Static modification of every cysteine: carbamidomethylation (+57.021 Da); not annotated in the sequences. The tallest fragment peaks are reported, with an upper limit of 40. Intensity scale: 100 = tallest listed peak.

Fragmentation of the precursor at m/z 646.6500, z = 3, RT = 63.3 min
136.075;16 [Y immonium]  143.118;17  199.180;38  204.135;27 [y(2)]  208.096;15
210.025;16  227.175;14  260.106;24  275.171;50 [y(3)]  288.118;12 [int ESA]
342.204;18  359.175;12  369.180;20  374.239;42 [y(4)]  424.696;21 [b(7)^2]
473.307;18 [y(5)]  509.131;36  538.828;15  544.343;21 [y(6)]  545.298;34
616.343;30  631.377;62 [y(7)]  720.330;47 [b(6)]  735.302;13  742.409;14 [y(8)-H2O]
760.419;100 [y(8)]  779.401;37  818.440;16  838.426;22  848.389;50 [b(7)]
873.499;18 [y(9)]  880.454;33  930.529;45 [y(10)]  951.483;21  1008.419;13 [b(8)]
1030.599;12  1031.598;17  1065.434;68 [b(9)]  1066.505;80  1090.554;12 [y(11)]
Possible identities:
1. IYRGDDQCGIESAVVAGK	near certain, 99%
Modifications: only the fixed ones
Chemical formula: C81H132N24O29S
Precursor mass error: -1.6 ppm
Bond coverage: 11 of 17
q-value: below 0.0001
Measured neutral mass: 1936.928 Da
Order taken from the database: I1-D6, G17-K18

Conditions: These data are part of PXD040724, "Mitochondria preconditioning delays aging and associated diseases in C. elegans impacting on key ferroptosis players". Origin (species): Caenorhabditis elegans. Experimental condition: material: whole worms; extract: tryptic digest of worm lysate. Proteolytic enzyme: trypsin. The mass spectrometer used for acquisition was Q Exactive.